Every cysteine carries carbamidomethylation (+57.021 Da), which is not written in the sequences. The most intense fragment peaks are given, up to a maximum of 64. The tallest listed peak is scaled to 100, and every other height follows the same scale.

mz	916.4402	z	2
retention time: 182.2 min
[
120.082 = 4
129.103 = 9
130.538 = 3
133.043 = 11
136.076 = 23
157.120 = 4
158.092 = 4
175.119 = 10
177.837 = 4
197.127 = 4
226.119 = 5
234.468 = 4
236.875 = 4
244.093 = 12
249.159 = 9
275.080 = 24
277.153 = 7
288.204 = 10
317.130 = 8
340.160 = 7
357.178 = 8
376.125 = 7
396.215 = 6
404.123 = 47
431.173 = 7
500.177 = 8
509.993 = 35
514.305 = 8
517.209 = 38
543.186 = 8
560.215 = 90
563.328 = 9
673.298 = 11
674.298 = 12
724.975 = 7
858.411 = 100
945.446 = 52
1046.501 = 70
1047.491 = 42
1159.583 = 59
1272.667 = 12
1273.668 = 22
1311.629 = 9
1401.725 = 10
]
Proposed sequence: (carb)-ICNEILTSPCSPEIR
Est. probability: 99%
PTMs: carbamylation on the N-terminus
Chemical formula: C75H126N22O27S2
Monoisotopic mass: 1830.8604 Da
Precursor error: +3.0 ppm
Explained intensity: 72%
Measured neutral mass: 1830.866 Da
Residues the ladder does not order: I1-C2, P9-S11, P12-E13
Peak annotations: 129.10: a1, 133.04: imm C(cam), 158.09: y1-NH3, 175.12: y1, 244.09: internal NE, 275.08: internal CN, 288.20: y2, 317.13: b2, 357.18: internal NEI, 404.12: internal CNE, 431.17: b3, 514.31: y4, 517.21: internal CNEI, 543.19: b4-NH3, 560.22: b4, 673.30: b5, 858.41: y7, 945.45: y8, 1046.50: y9, 1159.58: y10, 1272.67: y11, 1401.73: y12

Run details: The sample was obtained from Homo sapiens. Recorded for this sample: strain: HEK293T; material: cells; method: Q Exactive, data-dependent MS/MS. Proteolysis: trypsin. Fragmented using HCD.